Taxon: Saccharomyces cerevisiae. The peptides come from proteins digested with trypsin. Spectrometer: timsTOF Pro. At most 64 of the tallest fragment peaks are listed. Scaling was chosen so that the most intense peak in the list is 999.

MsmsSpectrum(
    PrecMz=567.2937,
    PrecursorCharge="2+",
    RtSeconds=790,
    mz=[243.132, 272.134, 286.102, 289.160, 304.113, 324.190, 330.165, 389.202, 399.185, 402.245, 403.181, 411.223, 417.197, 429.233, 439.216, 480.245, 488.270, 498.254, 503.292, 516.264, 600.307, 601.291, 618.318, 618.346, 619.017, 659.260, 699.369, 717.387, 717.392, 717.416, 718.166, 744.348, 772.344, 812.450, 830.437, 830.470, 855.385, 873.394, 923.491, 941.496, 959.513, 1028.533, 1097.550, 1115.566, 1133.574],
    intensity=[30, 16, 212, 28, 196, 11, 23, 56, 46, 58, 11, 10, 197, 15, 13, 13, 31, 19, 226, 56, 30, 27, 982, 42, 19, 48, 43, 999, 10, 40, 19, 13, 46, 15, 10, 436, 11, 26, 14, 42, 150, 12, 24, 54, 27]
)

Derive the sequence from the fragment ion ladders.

Precursor at m/z 567.2937 and 2+, hence neutral mass 1132.573 Da.

y series (read from the C-terminus; start 19.018, water plus a proton):
y2 289.160: +270.142 = perhaps N + R (order unknown)
y3 402.245: +113.085 = L/I
y4 503.292: +101.047 = T
y5 618.318: +115.026 = D
y6 717.387: +99.069 = V
y7 830.470: +113.083 = L/I
y8 959.513: +129.043 = E
From: last y ion; to: whole peptide (MH+); difference: 174.07 = tentatively S + S

b-ion series, N-terminus onward, starting at 1.007 (a proton):
b ion 304.113: +303.106 = a gap (residues unknown)
b ion 417.197: +113.084 = L/I
b ion 516.264: +99.067 = V

Putting the steps together: <gap 174.07>ELVDTL<gap 270.142>. This is not a full sequence. Mass does not tell L from I, so L stands for either.

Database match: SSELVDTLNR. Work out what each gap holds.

174.07 = SS (calculated 174.064)
270.142 = NR (calculated 270.144)
Peptide mass: 1132.572 Da (calculated).

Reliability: 99%
Fragment ions: 243.132 is internal EL, 272.134 is y2-NH3+, 286.102 is b3-H2O+, 289.160 is y2+, 304.113 is b3+, 330.165 is internal SEL, 389.202 is a4+, 399.185 is b4-H2O+, 402.245 is y3+, 417.197 is b4+, 429.233 is internal SELV, 488.270 is a5+, 498.254 is b5-H2O+, 503.292 is y4+, 516.264 is b5+, 600.307 is y5-H2O+, 601.291 is y5-NH3+, 618.318 is y5+, 717.387 is y6+, 830.470 is y7+, 941.496 is y8-H2O+, 959.513 is y8+, 1028.533 is y9-H2O+, 1133.574 is precursor+